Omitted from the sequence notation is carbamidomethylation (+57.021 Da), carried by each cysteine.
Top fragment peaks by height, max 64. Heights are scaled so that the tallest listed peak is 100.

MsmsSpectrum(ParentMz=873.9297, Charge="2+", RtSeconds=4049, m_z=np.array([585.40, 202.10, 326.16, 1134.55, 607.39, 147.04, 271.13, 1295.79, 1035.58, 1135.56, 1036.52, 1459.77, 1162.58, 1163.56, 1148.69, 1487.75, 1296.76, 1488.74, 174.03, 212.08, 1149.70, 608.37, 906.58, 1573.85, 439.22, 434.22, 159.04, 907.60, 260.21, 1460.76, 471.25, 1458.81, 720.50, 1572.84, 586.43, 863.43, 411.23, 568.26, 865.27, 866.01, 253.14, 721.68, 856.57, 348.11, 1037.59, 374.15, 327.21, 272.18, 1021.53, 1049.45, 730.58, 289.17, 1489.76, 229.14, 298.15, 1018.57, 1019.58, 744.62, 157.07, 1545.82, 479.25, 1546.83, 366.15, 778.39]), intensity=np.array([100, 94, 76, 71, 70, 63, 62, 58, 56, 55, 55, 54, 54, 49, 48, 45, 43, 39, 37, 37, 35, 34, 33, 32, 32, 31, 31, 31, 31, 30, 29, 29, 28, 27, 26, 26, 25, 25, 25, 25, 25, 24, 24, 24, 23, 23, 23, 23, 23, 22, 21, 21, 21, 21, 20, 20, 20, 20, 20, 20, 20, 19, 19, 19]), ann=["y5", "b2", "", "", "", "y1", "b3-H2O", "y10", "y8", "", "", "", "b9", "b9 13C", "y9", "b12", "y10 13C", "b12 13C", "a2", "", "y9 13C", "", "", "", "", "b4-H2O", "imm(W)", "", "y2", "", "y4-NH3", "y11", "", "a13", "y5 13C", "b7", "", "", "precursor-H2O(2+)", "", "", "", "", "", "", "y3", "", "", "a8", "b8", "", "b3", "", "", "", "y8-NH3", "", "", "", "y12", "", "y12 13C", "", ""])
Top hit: NSSYFIEWIPNNIK, carrying a sodium ion in place of a proton (+21.982 Da) at an undetermined site (prob. 0.90)

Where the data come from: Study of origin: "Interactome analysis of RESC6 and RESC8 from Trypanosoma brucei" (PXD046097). This one is from Trypanosoma brucei. Conditions of this sample: strain: procyclic form 29-13; material: mitochondrial extract; extract: streptavidin pulldown of biotinylated proteins; genotype: RESC8-TurboID, RESC14 RNAi. Proteolysis was carried out with trypsin. Instrument = Orbitrap Fusion Lumos; fragmentation = HCD. MS2 resolution: low (0.5 m/z tolerance).